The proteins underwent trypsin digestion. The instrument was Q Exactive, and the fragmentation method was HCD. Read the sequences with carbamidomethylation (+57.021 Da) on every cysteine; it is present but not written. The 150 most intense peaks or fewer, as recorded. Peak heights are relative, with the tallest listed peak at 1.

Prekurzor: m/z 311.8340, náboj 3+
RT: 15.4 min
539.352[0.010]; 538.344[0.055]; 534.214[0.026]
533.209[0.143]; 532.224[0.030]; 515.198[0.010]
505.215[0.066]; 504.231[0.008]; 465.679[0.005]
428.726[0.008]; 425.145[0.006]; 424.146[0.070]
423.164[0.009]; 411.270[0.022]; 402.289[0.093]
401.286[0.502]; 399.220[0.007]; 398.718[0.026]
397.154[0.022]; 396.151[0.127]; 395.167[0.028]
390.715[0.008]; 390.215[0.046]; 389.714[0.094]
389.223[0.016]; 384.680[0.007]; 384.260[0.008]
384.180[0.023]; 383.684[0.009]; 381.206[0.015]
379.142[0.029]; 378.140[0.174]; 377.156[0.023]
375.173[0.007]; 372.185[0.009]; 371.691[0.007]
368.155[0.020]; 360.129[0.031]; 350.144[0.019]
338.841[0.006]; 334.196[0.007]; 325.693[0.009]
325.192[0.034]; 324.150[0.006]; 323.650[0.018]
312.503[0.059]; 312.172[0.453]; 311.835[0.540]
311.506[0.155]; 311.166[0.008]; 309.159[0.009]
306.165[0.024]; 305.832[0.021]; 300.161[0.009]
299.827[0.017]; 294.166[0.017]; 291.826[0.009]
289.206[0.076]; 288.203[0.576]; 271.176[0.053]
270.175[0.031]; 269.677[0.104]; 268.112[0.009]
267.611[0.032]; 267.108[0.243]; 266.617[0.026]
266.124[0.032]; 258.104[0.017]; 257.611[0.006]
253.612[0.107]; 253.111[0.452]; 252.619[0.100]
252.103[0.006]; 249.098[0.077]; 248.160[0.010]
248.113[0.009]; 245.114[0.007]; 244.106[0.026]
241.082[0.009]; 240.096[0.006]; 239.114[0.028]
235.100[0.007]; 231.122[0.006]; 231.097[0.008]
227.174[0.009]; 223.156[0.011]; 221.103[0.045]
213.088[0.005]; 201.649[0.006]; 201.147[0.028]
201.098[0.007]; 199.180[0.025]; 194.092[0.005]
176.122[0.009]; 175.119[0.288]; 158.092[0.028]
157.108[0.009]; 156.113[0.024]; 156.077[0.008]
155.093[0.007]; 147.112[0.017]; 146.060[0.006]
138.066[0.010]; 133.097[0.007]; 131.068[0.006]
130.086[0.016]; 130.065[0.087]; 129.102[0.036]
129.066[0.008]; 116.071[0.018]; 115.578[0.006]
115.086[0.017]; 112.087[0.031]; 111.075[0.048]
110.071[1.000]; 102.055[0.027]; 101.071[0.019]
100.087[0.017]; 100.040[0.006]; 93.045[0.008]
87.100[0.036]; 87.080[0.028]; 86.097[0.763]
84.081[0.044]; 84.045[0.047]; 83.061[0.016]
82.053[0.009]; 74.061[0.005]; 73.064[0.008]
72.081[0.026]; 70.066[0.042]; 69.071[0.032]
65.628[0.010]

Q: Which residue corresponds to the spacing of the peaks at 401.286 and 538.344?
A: It works out to 137.058, which fits histidine (H) (residue mass 137.059).

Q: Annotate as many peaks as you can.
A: 84.045 imm(E-H2O), 86.097 imm(L/I), 87.100 imm(L/I) iso1, 102.055 imm(E), 110.071 imm(H), 111.075 imm(H) iso1, 112.087 imm(R-NH3), 157.108 y1-H2O, 158.092 y1-NH3, 175.119 y1, 176.122 y1 iso1, 199.180 int. IL-CO, 201.147 y3^2, 201.649 y3^2 iso1, 227.174 int. IL, 239.114 a2, 249.098 b2-H2O, 258.104 b4-H2O^2, 267.108 b2, 268.112 b2 iso1, 269.677 y4^2, 271.176 y2-NH3, 288.203 y2, 289.206 y2 iso1, 305.832 precursor-H2O^3, 306.165 precursor-H2O^3 iso1, 311.835 precursor^3, 312.172 precursor^3 iso1, 312.503 precursor^3 iso2, 323.650 b5^2, 324.150 b5^2 iso1, 325.192 y5-H2O^2, 325.693 y5-H2O^2 iso1, 334.196 y5^2, 368.155 a3, 378.140 b3-H2O, 379.142 b3-H2O iso1, 384.260 y3-NH3, 389.714 y6-H2O^2, 390.215 y6-H2O^2 iso1, 390.715 y6-H2O^2 iso2, 396.151 b3, 397.154 b3 iso1, 398.718 y6^2, 399.220 y6^2 iso1, 401.286 y3, 402.289 y3 iso1, 505.215 a4, 515.198 b4-H2O, 533.209 b4, 534.214 b4 iso1, 538.344 y4, 539.352 y4 iso1

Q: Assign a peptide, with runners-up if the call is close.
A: HQ[Deamidated]EHILR
Match probability: 98%

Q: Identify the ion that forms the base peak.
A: Peak at m/z 110.071, assigned imm(H): the immonium ion of histidine.

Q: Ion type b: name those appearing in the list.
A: b2, b3, b4 and b5.